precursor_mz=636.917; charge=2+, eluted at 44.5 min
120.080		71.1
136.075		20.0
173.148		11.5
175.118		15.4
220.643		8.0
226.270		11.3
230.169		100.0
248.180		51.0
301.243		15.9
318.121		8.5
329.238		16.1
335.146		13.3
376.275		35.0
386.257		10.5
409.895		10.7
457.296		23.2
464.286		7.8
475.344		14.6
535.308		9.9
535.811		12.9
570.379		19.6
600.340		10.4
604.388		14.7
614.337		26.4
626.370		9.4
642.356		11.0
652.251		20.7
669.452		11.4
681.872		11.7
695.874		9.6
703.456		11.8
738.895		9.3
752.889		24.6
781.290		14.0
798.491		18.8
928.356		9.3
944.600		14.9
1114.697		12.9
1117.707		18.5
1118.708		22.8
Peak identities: cleaved tag = 230.17, a1 = 301.24, b1 = 329.24, y1 = 376.28, b2 = 386.26, b3 = 457.30, y7-NH3^2+ = 464.29, y2 = 475.34, b4 = 570.38, y3 = 604.39, b5 = 669.45, y4 = 703.46, b6 = 798.49, y7 = 944.60
Sequence: (tmt)-VGAIVEVK(tmt) (confidence 99%)
PTMs: a TMT 6/10/11-plex tag on the N-terminus and a TMT 6/10/11-plex tag on K8 | Elemental formula: C53[13C]8H107N11[15N]2O15 | Theoretical neutral mass: 1271.8219 Da | Explained intensity: 41% | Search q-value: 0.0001 | Source protein: AT-rich interactive domain-containing protein 4B (ARID4B, Q4LE39) | Species: Homo sapiens | Residues whose order the peaks leave open: none

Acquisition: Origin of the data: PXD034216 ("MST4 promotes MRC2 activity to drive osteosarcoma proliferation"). The biological source of the sample is Homo sapiens. Sample details: strain: SaOS-2; material: osteosarcoma cells; tmt mix: MST4 overexpression and empty vector control, three replicates each. Proteins were subjected to digestion with trypsin. Tandem mass spectra were obtained on Orbitrap Fusion by means of HCD fragmentation.